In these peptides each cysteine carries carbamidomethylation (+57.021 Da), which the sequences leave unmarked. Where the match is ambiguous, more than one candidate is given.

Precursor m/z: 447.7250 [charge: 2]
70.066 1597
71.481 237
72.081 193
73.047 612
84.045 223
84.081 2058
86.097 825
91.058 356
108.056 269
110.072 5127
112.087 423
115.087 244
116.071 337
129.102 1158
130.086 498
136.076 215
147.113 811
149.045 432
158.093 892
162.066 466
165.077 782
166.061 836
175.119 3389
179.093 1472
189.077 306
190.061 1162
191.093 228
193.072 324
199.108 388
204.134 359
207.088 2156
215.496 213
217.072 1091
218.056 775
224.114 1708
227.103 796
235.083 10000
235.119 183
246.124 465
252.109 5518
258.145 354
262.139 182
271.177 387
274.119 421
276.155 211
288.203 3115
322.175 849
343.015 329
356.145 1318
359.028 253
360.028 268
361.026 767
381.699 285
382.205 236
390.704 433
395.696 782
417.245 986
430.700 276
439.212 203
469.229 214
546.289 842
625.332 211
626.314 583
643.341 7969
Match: NHPEELR, probability 99%
Share of listed intensity explained: 69%
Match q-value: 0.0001
Neutral mass: 893.435 Da
Matched peaks:
* 70.066 = imm. P
* 84.045 = imm. E-H2O
* 86.097 = imm. L/I
* 110.072 = imm. H
* 112.087 = imm. R-NH3
* 158.093 = y1-NH3
* 175.119 = y1
* 199.108 = int. PE-CO
* 224.114 = a2
* 227.103 = int. PE
* 235.083 = b2-NH3
* 235.119 = int. HP
* 252.109 = b2
* 271.177 = y2-NH3
* 288.203 = y2
* 322.175 = y5^2
* 356.145 = int. PEE
* 381.699 = y6-H2O^2
* 390.704 = y6^2
* 417.245 = y3
* 439.212 = prec-NH3^2
* 469.229 = int. PEEL
* 546.289 = y4
* 625.332 = y5-H2O
* 626.314 = y5-NH3
* 643.341 = y5

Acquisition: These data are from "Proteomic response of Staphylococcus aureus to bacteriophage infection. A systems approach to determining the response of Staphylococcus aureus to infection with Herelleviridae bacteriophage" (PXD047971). Organism(s): Staphylococcus aureus. Recorded for this sample: strain: SA191REV (sequence type 239); material: cells; medium: LB. Enzymatic digestion was performed using trypsin. Instrument | Q Exactive HF.